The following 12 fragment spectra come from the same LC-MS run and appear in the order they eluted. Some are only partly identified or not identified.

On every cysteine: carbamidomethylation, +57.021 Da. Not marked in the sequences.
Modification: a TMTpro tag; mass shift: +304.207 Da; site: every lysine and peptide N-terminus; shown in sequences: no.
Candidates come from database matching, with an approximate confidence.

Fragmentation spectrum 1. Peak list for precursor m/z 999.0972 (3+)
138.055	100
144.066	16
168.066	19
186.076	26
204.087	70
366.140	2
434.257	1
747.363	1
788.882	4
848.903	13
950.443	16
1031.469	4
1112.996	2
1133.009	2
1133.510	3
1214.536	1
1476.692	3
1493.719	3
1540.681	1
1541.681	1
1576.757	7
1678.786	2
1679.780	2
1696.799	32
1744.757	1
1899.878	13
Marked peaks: -
Leading candidate: no reliable match

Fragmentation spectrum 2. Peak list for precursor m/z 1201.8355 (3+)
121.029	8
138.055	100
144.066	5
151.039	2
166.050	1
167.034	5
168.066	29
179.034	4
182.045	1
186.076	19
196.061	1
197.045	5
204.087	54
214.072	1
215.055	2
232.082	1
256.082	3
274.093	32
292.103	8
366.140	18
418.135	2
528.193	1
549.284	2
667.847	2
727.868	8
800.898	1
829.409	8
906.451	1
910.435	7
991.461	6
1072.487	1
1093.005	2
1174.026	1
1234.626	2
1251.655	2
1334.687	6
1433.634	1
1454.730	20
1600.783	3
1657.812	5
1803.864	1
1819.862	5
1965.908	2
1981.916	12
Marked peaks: -
Leading candidate: no confident match

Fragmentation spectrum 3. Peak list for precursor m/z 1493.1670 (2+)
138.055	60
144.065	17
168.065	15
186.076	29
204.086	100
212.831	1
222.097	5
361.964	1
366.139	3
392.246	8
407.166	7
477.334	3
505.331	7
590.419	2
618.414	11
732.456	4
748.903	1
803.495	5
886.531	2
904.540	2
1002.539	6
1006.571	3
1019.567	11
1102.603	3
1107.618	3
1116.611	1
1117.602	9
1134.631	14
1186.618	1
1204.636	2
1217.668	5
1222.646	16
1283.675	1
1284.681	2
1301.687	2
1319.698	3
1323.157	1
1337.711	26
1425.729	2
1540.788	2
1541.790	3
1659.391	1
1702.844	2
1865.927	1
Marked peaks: 392.246: b1 +S | 505.331: b2 +I | 618.414: b3 +I | 732.456: b4 +N | 803.495: b5 +A | 904.540: b6 +T | 1019.567: b7 +D | 886.531: b6-18 | 1002.539: b7-17 | 477.334: a2 | 590.419: a3 | 138.055: HexNAc fragment | 144.065: HexNAc fragment | 168.065: HexNAc-2H2O | 186.076: HexNAc-H2O | 204.086: HexNAc | 366.139: HexHexNAc | 1134.631: Y0 | 1337.711: Y1 | 1540.788: Y2 | 1702.844: Y3 | 1541.790: Y2 13C
Leading candidate: SIINATDP carrying about 1851 Da of N-glycan of unsettled composition 0.90

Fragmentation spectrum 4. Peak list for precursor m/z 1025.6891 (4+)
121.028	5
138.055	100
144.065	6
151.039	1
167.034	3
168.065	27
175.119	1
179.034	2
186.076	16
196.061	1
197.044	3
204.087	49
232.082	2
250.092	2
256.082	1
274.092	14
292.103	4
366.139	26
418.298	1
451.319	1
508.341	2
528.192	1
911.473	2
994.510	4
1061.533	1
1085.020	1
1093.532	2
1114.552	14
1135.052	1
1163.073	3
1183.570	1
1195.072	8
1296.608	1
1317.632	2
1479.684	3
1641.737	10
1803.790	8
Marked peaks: 451.319: y1 +K | 508.341: y2 +G | 418.298: b1 +I | 138.055: HexNAc fragment | 144.065: HexNAc fragment | 168.065: HexNAc-2H2O | 186.076: HexNAc-H2O | 204.087: HexNAc | 274.092: NeuAc-H2O | 292.103: NeuAc | 366.139: HexHexNAc | 528.192: Hex2HexNAc | 1093.532: Y0(2+) | 1195.072: Y1(2+) | 1296.608: Y2(2+)
Leading candidate: ISEEN[+1913.6770]ETTCYM[+15.9949]GK 0.90
Error: -0.6 ppm; Share of listed intensity explained: 78%; Order not shown by the fragments: S2-M11

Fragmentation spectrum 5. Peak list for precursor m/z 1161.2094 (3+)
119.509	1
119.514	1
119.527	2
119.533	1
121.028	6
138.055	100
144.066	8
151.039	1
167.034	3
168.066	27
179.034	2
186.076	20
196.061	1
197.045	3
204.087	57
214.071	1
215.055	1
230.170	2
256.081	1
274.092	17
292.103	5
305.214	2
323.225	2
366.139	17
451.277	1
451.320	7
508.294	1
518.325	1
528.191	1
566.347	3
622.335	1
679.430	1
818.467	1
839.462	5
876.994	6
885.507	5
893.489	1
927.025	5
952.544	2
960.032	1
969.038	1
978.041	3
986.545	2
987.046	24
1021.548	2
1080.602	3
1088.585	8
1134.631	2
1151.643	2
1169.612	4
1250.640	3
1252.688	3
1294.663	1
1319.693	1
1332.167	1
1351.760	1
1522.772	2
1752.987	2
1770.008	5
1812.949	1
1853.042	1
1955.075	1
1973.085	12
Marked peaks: 451.320: y1 +K | 566.347: y2 +D | 679.430: y3 +I | 839.462: y4 +C | 952.544: y5 +I | 1080.602: y6 +Q | 1151.643: y7 +A | 1252.688: y8 +T | 1351.760: y9 +V | 518.325: b2 +NV | 818.467: b5 +TAQ | 1319.693: b9 | 138.055: HexNAc fragment | 144.066: HexNAc fragment | 168.066: HexNAc-2H2O | 186.076: HexNAc-H2O | 204.087: HexNAc | 274.092: NeuAc-H2O | 292.103: NeuAc | 366.139: HexHexNAc | 528.191: Hex2HexNAc | 885.507: Y0(2+) | 987.046: Y1(2+) | 1088.585: Y2(2+) | 1169.612: Y3(2+) | 1250.640: Y4(2+) | 1770.008: Y0 | 1973.085: Y1 | 305.214: tag ion
Leading candidate: N[+1710.5977]VTAQICIDK selected as M+1 0.90
Share of listed intensity explained: 84%; Order not shown by the fragments: none

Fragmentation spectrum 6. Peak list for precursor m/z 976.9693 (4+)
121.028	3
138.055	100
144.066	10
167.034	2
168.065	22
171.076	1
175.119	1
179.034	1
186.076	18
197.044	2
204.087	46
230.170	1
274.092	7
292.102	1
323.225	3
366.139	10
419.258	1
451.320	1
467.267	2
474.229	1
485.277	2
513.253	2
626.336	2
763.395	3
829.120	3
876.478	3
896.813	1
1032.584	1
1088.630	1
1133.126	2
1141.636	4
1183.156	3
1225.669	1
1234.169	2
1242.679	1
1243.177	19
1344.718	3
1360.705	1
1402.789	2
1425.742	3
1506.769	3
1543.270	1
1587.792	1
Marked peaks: 175.119: y1 +R | 513.253: y4 +SHN | 626.336: y5 +L | 763.395: y6 +H | 876.478: y7 +L | 1088.630: y9 +LV | 1402.789: y12 +SNL | 419.258: b1 +N | 138.055: HexNAc fragment | 144.066: HexNAc fragment | 168.065: HexNAc-2H2O | 186.076: HexNAc-H2O | 204.087: HexNAc | 366.139: HexHexNAc | 829.120: Y1(3+) | 896.813: Y2(3+) | 1141.636: Y0(2+) | 1243.177: Y1(2+) | 1344.718: Y2(2+) | 1425.742: Y3(2+) | 1506.769: Y4(2+) | 1587.792: Y5(2+)
Leading candidate: NSFNISNLLVLHLSHNR with an N-glycan of about 1623 Da, composition not settled 0.90

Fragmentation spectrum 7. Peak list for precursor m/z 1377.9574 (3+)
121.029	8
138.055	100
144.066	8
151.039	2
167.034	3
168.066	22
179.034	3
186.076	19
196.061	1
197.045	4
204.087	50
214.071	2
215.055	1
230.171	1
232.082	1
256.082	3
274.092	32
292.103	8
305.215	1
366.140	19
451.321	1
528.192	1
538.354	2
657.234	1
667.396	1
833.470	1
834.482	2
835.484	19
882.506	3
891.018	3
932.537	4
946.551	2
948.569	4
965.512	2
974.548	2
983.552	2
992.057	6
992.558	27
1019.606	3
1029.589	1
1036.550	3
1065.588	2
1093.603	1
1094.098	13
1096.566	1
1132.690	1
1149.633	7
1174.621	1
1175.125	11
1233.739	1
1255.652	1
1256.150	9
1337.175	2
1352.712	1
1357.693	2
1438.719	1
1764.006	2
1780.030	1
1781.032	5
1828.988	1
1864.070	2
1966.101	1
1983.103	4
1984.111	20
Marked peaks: 451.321: y1 +K | 538.354: y2 +S | 667.396: y3 +E | 835.484: y5 +PA | 948.569: y6 +L | 1019.606: y7 +A | 1132.690: y8 +L | 1233.739: y9 +T | 833.470: b5 | 946.551: b6 +L | 138.055: HexNAc fragment | 144.066: HexNAc fragment | 168.066: HexNAc-2H2O | 186.076: HexNAc-H2O | 204.087: HexNAc | 274.092: NeuAc-H2O | 292.103: NeuAc | 366.140: HexHexNAc | 528.192: Hex2HexNAc | 657.234: HexHexNAcNeuAc | 891.018: Y0(2+) | 992.558: Y1(2+) | 1065.588: Y1+Fuc(2+) | 1094.098: Y2(2+) | 1175.125: Y3(2+) | 1256.150: Y4(2+) | 1337.175: Y5(2+) | 1781.032: Y0 | 1984.111: Y1 | 305.215: tag ion
Leading candidate: N[+2350.8304]ETLALPAESK 0.90
Error: -0.7 ppm; Share of listed intensity explained: 83%; Order not shown by the fragments: N1-E2, P7-A8

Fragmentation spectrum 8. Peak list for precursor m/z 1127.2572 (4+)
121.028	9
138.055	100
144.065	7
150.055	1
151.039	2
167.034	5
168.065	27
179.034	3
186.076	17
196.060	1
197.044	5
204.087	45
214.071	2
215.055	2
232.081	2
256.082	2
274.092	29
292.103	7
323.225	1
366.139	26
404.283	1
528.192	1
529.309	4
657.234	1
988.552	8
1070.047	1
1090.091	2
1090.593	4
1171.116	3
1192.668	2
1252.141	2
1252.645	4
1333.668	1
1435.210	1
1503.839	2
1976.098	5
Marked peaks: -
Leading candidate: no confident match

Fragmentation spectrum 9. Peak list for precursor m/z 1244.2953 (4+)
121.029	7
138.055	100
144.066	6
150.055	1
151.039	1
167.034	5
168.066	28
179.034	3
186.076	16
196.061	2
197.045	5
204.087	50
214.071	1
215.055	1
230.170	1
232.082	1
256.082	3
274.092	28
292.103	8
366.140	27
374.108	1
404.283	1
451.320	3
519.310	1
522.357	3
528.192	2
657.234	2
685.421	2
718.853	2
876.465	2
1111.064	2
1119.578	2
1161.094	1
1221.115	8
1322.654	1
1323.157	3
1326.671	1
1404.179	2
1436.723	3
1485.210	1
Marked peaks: -
Leading candidate: unidentified

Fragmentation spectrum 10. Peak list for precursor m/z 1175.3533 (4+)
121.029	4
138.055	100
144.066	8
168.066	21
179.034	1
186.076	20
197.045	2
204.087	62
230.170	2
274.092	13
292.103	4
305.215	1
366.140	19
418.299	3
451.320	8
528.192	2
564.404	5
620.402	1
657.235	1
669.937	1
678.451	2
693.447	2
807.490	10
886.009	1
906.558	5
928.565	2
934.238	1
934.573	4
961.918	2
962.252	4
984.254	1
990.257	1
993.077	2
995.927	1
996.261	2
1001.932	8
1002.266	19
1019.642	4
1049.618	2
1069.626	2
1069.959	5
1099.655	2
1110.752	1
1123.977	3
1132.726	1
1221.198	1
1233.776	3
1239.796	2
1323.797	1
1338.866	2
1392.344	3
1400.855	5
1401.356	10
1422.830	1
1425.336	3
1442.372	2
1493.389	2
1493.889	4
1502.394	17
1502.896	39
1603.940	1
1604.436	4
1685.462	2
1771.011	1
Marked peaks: 451.320: y1 +K | 564.404: y2 +L | 693.447: y3 +E | 807.490: y4 +N | 906.558: y5 +V | 1019.642: y6 +L | 1132.726: y7 +L | 1233.776: y8 +T | 418.299: b1 +I | 678.451: b3 +FL | 1110.752: b4 +K | 1239.796: b5 +E | 620.402: b5(2+) | 1338.866: b6 +V | 669.937: b6(2+) | 138.055: HexNAc fragment | 144.066: HexNAc fragment | 168.066: HexNAc-2H2O | 186.076: HexNAc-H2O | 204.087: HexNAc | 274.092: NeuAc-H2O | 292.103: NeuAc | 366.140: HexHexNAc | 528.192: Hex2HexNAc | 657.235: HexHexNAcNeuAc | 934.238: Y0(3+) | 1001.932: Y1(3+) | 1069.626: Y2(3+) | 1400.855: Y0(2+) | 1502.394: Y1(2+) | 1603.940: Y2(2+) | 305.215: tag ion | 934.573: Y0(3+) 13C | 1002.266: Y1(3+) 13C | 1069.959: Y2(3+) 13C | 1401.356: Y0(2+) 13C | 1502.896: Y1(2+) 13C | 1604.436: Y2(2+) 13C
Leading candidate: IFLKEVN[+1897.6821]DTLLVNELK 0.90
Error: +1.9 ppm; Share of listed intensity explained: 89%; Order not shown by the fragments: F2-L3, N7-D8

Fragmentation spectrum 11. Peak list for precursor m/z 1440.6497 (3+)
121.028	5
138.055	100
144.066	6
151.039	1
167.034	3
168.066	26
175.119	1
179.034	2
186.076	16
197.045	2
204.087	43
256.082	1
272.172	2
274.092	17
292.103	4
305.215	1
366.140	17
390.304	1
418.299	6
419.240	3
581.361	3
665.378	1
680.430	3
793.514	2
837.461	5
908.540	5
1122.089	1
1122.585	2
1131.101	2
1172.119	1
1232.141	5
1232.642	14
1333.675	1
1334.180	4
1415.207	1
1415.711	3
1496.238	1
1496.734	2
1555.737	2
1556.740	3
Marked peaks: 175.119: y1 +R | 272.172: y2 +P | 419.240: y3 +F | 665.378: y5 +FV | 837.461: y7 +TA | 418.299: b1 +I | 581.361: b2 +Y | 680.430: b3 +V | 793.514: b4 +L | 908.540: b5 +D | 390.304: a1 | 138.055: HexNAc fragment | 144.066: HexNAc fragment | 168.066: HexNAc-2H2O | 186.076: HexNAc-H2O | 204.087: HexNAc | 274.092: NeuAc-H2O | 292.103: NeuAc | 366.140: HexHexNAc | 1232.141: Y1(2+) | 1333.675: Y2(2+) | 305.215: tag ion | 1232.642: Y1(2+) 13C
Leading candidate: IYVLDGTQNDTAFVFPR plus an N-glycan near 2060 Da; its composition is open 0.90

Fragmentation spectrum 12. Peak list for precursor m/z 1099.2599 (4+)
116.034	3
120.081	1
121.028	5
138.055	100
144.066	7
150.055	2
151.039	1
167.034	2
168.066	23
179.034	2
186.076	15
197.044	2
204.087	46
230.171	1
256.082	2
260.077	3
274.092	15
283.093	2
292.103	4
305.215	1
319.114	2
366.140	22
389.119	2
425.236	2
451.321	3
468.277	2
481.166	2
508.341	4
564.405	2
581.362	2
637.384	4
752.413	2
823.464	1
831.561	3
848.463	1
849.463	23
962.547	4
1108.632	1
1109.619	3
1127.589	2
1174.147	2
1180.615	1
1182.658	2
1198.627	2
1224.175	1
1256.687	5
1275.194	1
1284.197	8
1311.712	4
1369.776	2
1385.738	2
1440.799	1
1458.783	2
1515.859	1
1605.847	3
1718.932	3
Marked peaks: 451.321: y1 +K | 508.341: y2 +G | 637.384: y3 +E | 849.463: y5 +PD | 425.236: y5(2+) | 962.547: y6 +L | 1109.619: y7 +F | 1256.687: y8 +F | 1369.776: y9 +I | 1440.799: y10 +A | 468.277: b1 +Y | 581.362: b2 +L | 823.464: b5 +GNA | 1108.632: b8 +TAI | 1515.859: b11 +FFL | 1385.738: b10-17 | 138.055: HexNAc fragment | 144.066: HexNAc fragment | 168.066: HexNAc-2H2O | 186.076: HexNAc-H2O | 204.087: HexNAc | 366.140: HexHexNAc | 1182.658: Y0(2+) | 1284.197: Y1(2+) | 120.081: imm F | 305.215: tag ion
Leading candidate: YLGNATAIFFLPDEGK plus an N-glycan near 2029 Da; its composition is open, taking the precursor as the M+1 isotope peak 0.90

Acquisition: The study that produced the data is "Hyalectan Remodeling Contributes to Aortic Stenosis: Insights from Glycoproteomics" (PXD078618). Material from Homo sapiens was analysed. Recorded for this sample: material: aortic valve leaflet; extract: guanidine HCl extract, glycopeptide enriched (HILIC-Z); multiplexed groups: control valve, noncalcified and calcified regions of diseased valve, pooled reference. Protein digestion was performed with trypsin. Run on Orbitrap Ascend, fragmented with HCD.